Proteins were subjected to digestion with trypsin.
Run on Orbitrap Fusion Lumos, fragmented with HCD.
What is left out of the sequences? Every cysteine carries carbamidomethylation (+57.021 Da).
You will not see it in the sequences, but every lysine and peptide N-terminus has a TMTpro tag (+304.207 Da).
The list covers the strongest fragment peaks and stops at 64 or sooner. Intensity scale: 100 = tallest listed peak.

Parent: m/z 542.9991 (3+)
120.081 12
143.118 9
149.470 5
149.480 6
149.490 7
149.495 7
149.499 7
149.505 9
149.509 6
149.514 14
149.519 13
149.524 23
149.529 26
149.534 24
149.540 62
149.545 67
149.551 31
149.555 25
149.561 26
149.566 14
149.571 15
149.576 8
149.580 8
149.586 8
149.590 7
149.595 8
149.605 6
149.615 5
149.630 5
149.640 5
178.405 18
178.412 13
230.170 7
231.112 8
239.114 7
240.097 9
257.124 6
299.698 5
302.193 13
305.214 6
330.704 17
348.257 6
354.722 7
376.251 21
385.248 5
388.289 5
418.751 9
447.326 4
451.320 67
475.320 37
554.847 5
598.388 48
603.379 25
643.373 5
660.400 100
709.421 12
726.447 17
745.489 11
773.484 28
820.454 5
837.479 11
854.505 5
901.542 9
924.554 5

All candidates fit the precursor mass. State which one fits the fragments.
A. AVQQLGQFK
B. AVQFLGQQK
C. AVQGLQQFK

It's C: AVQGLQQFK. Ion matches (b and y): 8 for A, 4 for B and 11 for C.

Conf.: 0.99
Fragment matches: 451.320 = y1, 598.388 = y2, 299.698 = y2 2+, 726.447 = y3, 854.505 = y4, 376.251 = b1, 475.320 = b2, 603.379 = b3, 660.400 = b4, 773.484 = b5, 901.542 = b6, 709.421 = y3-NH3, 837.479 = y4-NH3, 643.373 = b4-NH3, 348.257 = a1, 447.326 = a2, 745.489 = a5, 257.124 = QQ internal, 120.081 = immonium F, 305.214 = whole tag